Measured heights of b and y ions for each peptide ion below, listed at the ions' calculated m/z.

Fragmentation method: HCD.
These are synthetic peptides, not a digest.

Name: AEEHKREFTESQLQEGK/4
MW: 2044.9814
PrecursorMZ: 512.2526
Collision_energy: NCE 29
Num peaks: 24
147.113 7 y1
201.087 9 b2
204.134 28 y2
231.121 2 y4²⁺
287.663 11 y5²⁺
333.177 30 y3
351.693 2 y6²⁺
376.853 2 b9³⁺
395.209 2 y7²⁺
419.867 10 b10³⁺
448.877 15 b11³⁺
461.235 57 y4
467.188 4 b4
491.564 6 b12³⁺
514.251 11 b8²⁺
529.258 8 b13³⁺
564.775 24 b9²⁺
574.320 75 y5
629.297 72 b10²⁺
672.813 77 b11²⁺
702.378 8 y6
736.842 100 b12²⁺
789.410 4 y7
793.384 11 b13²⁺

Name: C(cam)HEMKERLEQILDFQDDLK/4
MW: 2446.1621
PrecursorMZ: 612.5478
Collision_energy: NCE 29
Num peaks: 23
147.113 3 y1
260.197 10 y2
298.097 9 b2
375.224 3 y3
383.193 5 y6²⁺
427.139 6 b3
447.873 15 b10³⁺
485.567 4 b11³⁺
490.251 12 y4
497.248 2 y8²⁺
523.262 2 b12³⁺
558.180 2 b4
561.604 9 b13³⁺
607.276 7 b9²⁺
618.309 18 y5
671.306 100 b10²⁺
727.848 83 b11²⁺
765.378 25 y6
784.390 8 b12²⁺
841.903 23 b13²⁺
880.405 71 y7
915.437 3 b14²⁺
993.489 13 y8

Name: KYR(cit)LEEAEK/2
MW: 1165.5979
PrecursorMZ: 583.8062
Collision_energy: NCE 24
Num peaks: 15
147.113 50 y1
276.155 14 y2
292.166 30 b2
347.193 35 y3
449.251 11 b3
476.235 27 y4
519.759 27 y8²⁺
605.278 23 y5
691.377 15 b5
718.362 91 y6
820.420 20 b6
875.447 38 y7
891.457 14 b7
1020.500 47 b8
1038.510 100 y8

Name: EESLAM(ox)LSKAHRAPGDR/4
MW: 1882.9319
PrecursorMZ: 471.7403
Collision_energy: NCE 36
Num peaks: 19
175.119 42 y1
259.092 4 b2
336.183 3 y6²⁺
336.521 2 y9³⁺
365.532 4 y10³⁺
403.227 10 y11³⁺
404.712 12 y7²⁺
440.231 29 y8²⁺
444.220 10 y4
452.238 18 y12³⁺
475.918 38 y13³⁺
504.278 26 y9²⁺
513.612 6 y14³⁺
515.257 10 y5
542.623 5 y15³⁺
547.794 88 y10²⁺
604.336 100 y11²⁺
677.854 15 y12²⁺
713.373 17 y13²⁺

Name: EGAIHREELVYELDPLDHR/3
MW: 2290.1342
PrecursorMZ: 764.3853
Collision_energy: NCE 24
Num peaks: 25
175.119 5 y1
258.108 5 b3
312.178 34 y2
319.174 43 y5²⁺
376.688 4 y6²⁺
433.230 8 y7²⁺
497.751 8 y8²⁺
518.265 34 b9²⁺
567.799 70 b10²⁺
579.283 27 y9²⁺
628.817 12 y10²⁺
637.342 95 y5
649.330 26 b11²⁺
713.852 87 b12²⁺
752.369 69 y6
770.394 47 b13²⁺
827.907 100 b14²⁺
865.453 29 y7
960.982 7 y15²⁺
990.489 33 b17²⁺
994.495 29 y8
1035.522 6 b9
1134.590 22 b10
1157.559 35 y9
1654.807 6 b14

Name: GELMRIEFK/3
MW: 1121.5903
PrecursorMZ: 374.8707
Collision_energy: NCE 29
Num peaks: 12
147.113 48 y1
187.071 37 b2
294.181 56 y2
300.155 1 b3
346.708 18 y5²⁺
412.228 46 y6²⁺
423.224 5 y3
468.770 100 y7²⁺
533.292 4 y8²⁺
536.308 5 y4
692.409 8 y5
823.449 16 y6

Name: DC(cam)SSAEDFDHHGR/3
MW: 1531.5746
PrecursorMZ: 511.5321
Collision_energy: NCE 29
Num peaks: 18
175.119 2 y1
232.140 11 y2
253.633 10 y4²⁺
276.065 23 b2
363.097 3 b3
369.199 14 y3
384.680 6 y6²⁺
442.194 11 y7²⁺
506.258 15 y4
506.715 18 y8²⁺
542.234 31 y9²⁺
585.750 42 y10²⁺
621.285 11 y5
629.266 100 y11²⁺
768.354 8 y6
883.381 11 y7
1012.423 6 y8
1083.460 3 y9

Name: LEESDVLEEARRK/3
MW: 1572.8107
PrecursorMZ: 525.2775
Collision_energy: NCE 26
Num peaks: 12
243.134 25 b2
303.214 1 y2
372.177 2 b3
394.722 1 y6²⁺
451.264 2 y7²⁺
500.799 4 y8²⁺
558.312 3 y9²⁺
601.828 18 y10²⁺
666.349 100 y11²⁺
714.360 2 b12²⁺
730.871 50 y12²⁺
788.437 2 y6

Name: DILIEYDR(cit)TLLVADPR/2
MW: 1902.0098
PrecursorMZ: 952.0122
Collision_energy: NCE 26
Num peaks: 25
229.118 19 b2
272.172 100 y2
342.202 49 b3
387.199 12 y3
455.286 16 b4
458.236 21 y4
557.304 24 y5
584.329 11 b5
670.388 16 y6
747.392 5 b6
781.415 2 y13²⁺
783.472 8 y7
837.957 2 y14²⁺
862.419 3 b7
884.520 13 y8
1019.504 1 b8
1041.605 6 y9
1120.552 3 b9
1156.632 11 y10
1233.636 3 b10
1319.695 14 y11
1346.720 3 b11
1445.789 1 b12
1448.738 14 y12
1561.822 3 y13

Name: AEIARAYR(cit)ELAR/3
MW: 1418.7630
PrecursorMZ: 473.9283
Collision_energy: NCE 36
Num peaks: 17
175.119 80 y1
201.087 91 b2
246.156 23 y2
271.158 1 b5²⁺
314.171 5 b3
359.240 50 y3
488.283 58 y4
518.288 6 y8²⁺
541.309 6 b5
553.807 50 y9²⁺
610.349 100 y10²⁺
612.346 5 b6
645.368 9 y5
674.870 17 y11²⁺
775.410 4 b7
808.431 3 y6
879.468 9 y7

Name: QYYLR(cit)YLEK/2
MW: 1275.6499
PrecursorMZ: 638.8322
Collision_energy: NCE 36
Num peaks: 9
147.113 48 y1
276.155 44 y2
292.129 10 b2
389.239 38 y3
455.193 11 b3
552.303 100 y4
709.388 12 y5
822.472 13 y6
985.535 10 y7

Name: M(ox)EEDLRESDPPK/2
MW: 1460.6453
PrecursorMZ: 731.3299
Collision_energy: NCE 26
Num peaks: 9
147.113 1 y1
244.166 5 y2
341.218 100 y3
521.155 1 b4
593.291 1 y10²⁺
609.751 1 b10²⁺
941.505 1 y8
1121.442 69 b9
1218.494 1 b10

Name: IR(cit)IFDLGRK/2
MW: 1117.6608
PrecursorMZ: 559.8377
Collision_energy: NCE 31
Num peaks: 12
147.113 1 y1
271.176 39 b2
360.235 7 y3
368.211 4 y6²⁺
384.261 9 b3
424.753 22 y7²⁺
473.319 27 y4
503.296 9 y8²⁺
588.346 21 y5
735.415 57 y6
848.499 100 y7
1005.584 2 y8